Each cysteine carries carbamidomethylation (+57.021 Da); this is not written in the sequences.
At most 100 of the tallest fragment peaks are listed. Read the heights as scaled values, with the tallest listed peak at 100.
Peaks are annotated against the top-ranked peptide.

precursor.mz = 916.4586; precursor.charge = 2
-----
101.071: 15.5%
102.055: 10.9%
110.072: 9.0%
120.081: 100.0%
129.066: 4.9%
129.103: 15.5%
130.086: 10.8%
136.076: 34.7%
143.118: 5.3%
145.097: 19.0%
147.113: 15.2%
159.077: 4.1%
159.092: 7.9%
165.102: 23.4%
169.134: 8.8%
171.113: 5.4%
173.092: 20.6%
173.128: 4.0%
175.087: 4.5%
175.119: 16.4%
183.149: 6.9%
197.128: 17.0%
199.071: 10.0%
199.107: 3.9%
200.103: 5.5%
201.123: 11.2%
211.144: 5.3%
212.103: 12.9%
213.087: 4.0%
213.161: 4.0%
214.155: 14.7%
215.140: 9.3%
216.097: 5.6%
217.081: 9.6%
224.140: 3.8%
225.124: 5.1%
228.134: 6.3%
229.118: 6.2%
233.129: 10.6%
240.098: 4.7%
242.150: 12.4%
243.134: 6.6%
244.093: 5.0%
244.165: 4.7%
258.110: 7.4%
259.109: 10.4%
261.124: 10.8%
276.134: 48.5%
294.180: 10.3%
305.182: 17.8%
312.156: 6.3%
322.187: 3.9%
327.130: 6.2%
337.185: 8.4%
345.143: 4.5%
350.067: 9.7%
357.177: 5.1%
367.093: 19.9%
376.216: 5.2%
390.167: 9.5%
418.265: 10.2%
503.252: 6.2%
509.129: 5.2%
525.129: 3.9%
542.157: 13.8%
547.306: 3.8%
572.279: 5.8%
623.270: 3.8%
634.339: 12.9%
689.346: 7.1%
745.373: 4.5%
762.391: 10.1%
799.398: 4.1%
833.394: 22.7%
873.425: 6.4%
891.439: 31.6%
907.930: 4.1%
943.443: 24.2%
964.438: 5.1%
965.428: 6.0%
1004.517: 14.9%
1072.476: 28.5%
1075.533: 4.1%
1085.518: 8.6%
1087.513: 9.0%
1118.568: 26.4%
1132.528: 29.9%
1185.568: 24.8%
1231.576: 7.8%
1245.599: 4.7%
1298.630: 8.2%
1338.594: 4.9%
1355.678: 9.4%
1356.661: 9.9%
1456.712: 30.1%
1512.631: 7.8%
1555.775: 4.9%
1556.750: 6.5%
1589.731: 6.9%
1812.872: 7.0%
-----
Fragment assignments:
y1 +R 175.119
y4 +YAY 572.279
y7 +GQW 943.443
y8 +E 1072.476
y9 +I 1185.568
y10 +L 1298.630
y11 +G 1355.678
y12 +T 1456.712
y13 +V 1555.775
b2 +FQ 276.134
b2-NH3 259.109
Q immonium 101.071
E immonium 102.055
F immonium 120.081
Y immonium 136.076
W immonium 159.092
Top hit: FQVTGLIEGQWYAYR with an M+1 precursor, 0.80; or FEVTGLIEGQWYAYR, 0.10
More than one peptide fits the precursor and some of the fragments.
Precursor neutral mass: 1830.903 Da (M+1 peak)

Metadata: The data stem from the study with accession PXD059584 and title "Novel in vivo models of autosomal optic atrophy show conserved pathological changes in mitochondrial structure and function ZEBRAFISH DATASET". Organism of origin: Danio rerio. Sample conditions: material: larval heads. The peptides come from proteins digested with trypsin. Acquired on Q Exactive. Peaks come from MaxQuant's processed lists, in which most multiply charged fragments are given as 1+.